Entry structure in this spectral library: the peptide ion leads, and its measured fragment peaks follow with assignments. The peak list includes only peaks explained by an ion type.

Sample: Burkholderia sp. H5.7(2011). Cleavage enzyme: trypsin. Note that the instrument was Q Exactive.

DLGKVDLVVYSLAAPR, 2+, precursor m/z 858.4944
136.076 82 imm(Y)
141.102 19 int. AP-CO
169.097 33 int. AP
175.119 131 y1
186.124 832 int. GK
201.123 164 a2
229.118 102 b2
255.146 21 y2-NH3
272.172 151 y2
285.193 22 int. GKV
286.140 62 b3
299.210 20 int. LGK
328.185 23 int. VDL
343.209 109 y3
396.225 54 b4-H2O
398.277 25 int. LGKV
400.217 60 int. GKVD
414.237 216 b4
427.255 21 int. VDLV
485.305 82 a5
495.294 172 b5-H2O
496.282 24 b5-NH3
513.305 472 b5
527.332 31 y5
614.365 140 y6
628.333 200 b6
713.416 33 a7
715.922 58 y13 2+
741.417 118 b7
744.441 116 y14 2+
777.426 461 y7
800.974 75 y15 2+
840.481 163 b8
849.975 60 precursor-NH3 2+
876.495 745 y8
939.550 63 b9
975.566 579 y9
1088.652 371 y10
1203.676 999 y11
1302.744 880 b12
1430.859 22 y13
1487.850 53 y14
Confidence: 0.99

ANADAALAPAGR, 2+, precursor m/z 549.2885
86.097 637 imm(L/I)
158.092 142 a2
169.060 200 b2-NH3
175.119 429 y1
186.087 999 b2
257.124 426 b3
355.120 133 b4-NH3
383.203 140 y4-NH3
400.227 792 y4
471.265 731 y5
584.353 767 y6
655.382 705 y7
726.415 195 y8
Confidence: 0.99

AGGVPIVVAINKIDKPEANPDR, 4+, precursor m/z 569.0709
171.112 31 int. VA
171.148 91 int. VV-CO
175.118 277 y1
183.149 999 int. PI-CO
185.163 35 int. IV-CO
186.087 449 b3
199.143 42 int. VV
211.143 748 int. PI
213.160 72 int. IV
243.143 75 int. NK
257.160 858 a4
270.179 112 int. VVA
285.155 189 b4
310.211 392 int. VPI
383.263 24 int. IVVA
387.196 102 y3
399.689 122 y7 2+
409.277 45 int. VPIV
463.735 39 y8 2+
480.320 144 int. PIVVA
501.242 25 y4
560.637 34 y15 3+
572.277 100 y5
577.790 73 y10 2+
593.660 152 y16 3+
631.354 95 y17 3+
641.837 80 y11 2+
663.709 296 y18 3+
698.864 187 y12 2+
755.401 178 y13 2+
790.920 483 y14 2+
798.369 613 y7
831.940 45 y15-NH3 2+
840.454 584 y15 2+
881.472 73 y16-NH3 2+
889.988 743 y16 2+
926.463 243 y8
946.532 144 y17 2+
995.057 82 y18 2+
1041.491 240 y9
1154.575 146 y10
1282.656 31 y11
Confidence: 0.99